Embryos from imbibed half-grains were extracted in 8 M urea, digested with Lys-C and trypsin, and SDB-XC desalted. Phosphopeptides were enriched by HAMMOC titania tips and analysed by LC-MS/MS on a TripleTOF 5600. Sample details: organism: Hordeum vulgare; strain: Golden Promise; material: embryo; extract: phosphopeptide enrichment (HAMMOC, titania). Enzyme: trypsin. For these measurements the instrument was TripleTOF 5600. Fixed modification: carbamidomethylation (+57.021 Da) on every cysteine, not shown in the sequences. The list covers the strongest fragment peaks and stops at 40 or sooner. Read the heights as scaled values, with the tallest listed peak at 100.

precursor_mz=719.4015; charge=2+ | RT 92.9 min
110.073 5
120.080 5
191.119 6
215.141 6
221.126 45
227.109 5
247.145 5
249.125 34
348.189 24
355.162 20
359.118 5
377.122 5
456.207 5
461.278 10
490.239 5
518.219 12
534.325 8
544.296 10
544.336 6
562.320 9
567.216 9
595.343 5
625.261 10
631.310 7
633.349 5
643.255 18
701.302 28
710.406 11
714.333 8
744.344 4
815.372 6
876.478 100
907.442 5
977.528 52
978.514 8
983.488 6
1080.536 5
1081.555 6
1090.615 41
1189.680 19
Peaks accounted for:
  876.478 y7
  977.528 y8
  221.126 a2
  1090.615 y9
  249.125 b2
  348.189 b3
  355.162 internal PEQ
  1189.680 y10
  710.406 prec-H2O++
  461.278 b4
  562.320 b5
  534.325 a5
  631.310 internal PEQYI
  120.080 immonium F
  247.145 internal FV
  633.349 y5-NH3
  595.343 y10++
  456.207 internal TPEQ
Match: TFVLTPEQYIVK
Certainty: moderate, 75%
Neutral mass: 1436.788 Da